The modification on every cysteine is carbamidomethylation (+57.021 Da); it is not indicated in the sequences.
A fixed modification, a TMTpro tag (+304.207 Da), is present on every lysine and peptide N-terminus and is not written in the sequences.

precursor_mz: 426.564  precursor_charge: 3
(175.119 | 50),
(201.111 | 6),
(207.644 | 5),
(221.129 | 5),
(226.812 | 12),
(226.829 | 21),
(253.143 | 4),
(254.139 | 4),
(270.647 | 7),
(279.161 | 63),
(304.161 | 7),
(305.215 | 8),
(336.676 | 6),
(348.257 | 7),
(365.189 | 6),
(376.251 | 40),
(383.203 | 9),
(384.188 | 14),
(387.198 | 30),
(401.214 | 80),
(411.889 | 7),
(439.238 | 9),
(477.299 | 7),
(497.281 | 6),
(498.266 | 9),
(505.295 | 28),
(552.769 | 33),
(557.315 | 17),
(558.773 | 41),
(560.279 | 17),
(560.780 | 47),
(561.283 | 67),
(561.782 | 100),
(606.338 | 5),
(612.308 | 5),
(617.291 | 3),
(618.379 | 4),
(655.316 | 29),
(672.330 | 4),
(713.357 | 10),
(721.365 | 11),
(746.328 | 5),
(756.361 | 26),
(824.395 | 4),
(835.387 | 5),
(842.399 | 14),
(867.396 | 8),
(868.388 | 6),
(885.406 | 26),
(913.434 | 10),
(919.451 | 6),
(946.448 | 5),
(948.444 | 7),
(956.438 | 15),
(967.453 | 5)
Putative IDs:
1. AETDRPER	0.99
Modifications: only the fixed ones
Molecular formula: C46[13C]7H89N15[15N]2O19
Theoretical neutral mass: 1276.6696 Da
Intensity explained: 49%
Explained peaks:
(175.119 | 50) <y1>,
(201.111 | 6) <y3^2+>,
(207.644 | 5) <?>,
(221.129 | 5) <?>,
(226.812 | 12) <?>,
(226.829 | 21) <?>,
(253.143 | 4) <?>,
(254.139 | 4) <?>,
(270.647 | 7) <y4-NH3^2+>,
(279.161 | 63) <y4^2+>,
(304.161 | 7) <y2>,
(305.215 | 8) <cleaved tag>,
(336.676 | 6) <y5^2+>,
(348.257 | 7) <a1>,
(365.189 | 6) <?>,
(376.251 | 40) <b1>,
(383.203 | 9) <y3-H2O>,
(384.188 | 14) <y3-NH3>,
(387.198 | 30) <y6^2+>,
(401.214 | 80) <y3>,
(411.889 | 7) <?>,
(439.238 | 9) <b5^2+>,
(477.299 | 7) <a2>,
(497.281 | 6) <?>,
(498.266 | 9) <?>,
(505.295 | 28) <b2>,
(552.769 | 33) <?>,
(557.315 | 17) <y4>,
(558.773 | 41) <?>,
(560.279 | 17) <?>,
(560.780 | 47) <?>,
(561.283 | 67) <?>,
(561.782 | 100) <?>,
(606.338 | 5) <b3>,
(612.308 | 5) <?>,
(617.291 | 3) <?>,
(618.379 | 4) <?>,
(655.316 | 29) <y5-NH3>,
(672.330 | 4) <?>,
(713.357 | 10) <?>,
(721.365 | 11) <b4>,
(746.328 | 5) <?>,
(756.361 | 26) <y6-NH3>,
(824.395 | 4) <?>,
(835.387 | 5) <?>,
(842.399 | 14) <?>,
(867.396 | 8) <?>,
(868.388 | 6) <?>,
(885.406 | 26) <y7-NH3>,
(913.434 | 10) <?>,
(919.451 | 6) <?>,
(946.448 | 5) <?>,
(948.444 | 7) <?>,
(956.438 | 15) <?>,
(967.453 | 5) <?>

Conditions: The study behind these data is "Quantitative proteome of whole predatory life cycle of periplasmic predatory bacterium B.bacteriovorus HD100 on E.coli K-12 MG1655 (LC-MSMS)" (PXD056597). This one is from Bdellovibrio bacteriovorus HD100. Sample conditions: strain: HD100 and K-12 MG1655; material: cell pellet; genotype: wild type; medium: Ca/HEPES buffer. Protease: trypsin. Data acquired on Orbitrap Fusion Lumos.